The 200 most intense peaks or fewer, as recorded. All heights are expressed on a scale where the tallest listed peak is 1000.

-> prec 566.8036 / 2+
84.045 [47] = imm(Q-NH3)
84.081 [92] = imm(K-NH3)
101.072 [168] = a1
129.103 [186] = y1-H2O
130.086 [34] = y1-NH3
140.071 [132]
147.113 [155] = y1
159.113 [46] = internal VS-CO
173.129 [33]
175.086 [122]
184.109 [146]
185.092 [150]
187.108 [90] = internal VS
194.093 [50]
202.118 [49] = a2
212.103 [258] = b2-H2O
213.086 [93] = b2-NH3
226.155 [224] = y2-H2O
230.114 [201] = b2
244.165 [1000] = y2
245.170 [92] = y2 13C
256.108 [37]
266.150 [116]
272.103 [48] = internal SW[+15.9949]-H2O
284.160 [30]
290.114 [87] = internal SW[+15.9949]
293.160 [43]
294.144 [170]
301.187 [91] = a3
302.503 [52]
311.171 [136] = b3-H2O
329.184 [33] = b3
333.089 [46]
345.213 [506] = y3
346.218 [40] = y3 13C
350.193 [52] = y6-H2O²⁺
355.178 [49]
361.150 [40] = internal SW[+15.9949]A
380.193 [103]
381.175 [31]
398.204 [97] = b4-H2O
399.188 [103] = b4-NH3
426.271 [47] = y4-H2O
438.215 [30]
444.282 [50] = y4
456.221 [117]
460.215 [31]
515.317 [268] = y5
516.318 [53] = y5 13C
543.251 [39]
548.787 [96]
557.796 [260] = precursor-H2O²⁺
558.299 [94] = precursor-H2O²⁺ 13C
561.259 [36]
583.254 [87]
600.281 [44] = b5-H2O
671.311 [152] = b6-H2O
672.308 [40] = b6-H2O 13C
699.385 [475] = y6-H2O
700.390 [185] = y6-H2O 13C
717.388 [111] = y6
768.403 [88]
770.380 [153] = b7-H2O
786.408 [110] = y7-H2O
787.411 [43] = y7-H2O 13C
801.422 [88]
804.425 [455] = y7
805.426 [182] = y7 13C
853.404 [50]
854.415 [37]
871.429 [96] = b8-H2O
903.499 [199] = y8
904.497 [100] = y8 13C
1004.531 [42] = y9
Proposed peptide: QTVSW[+15.9949]AVTPK
Reliability: probable, 90%
Molecular formula: C51H81N13O16 | Monoisotopic mass: 1131.5924 Da | Cleavages seen: 9 of 9 | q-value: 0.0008

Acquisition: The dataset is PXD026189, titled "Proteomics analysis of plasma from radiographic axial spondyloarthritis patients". Taxon: Homo sapiens. Recorded for this sample: material: depleted plasma; treatment: adalimumab; clinical group: axial spondyloarthritis, responder. The protease used was trypsin. Instrument for these spectra: Q Exactive HF.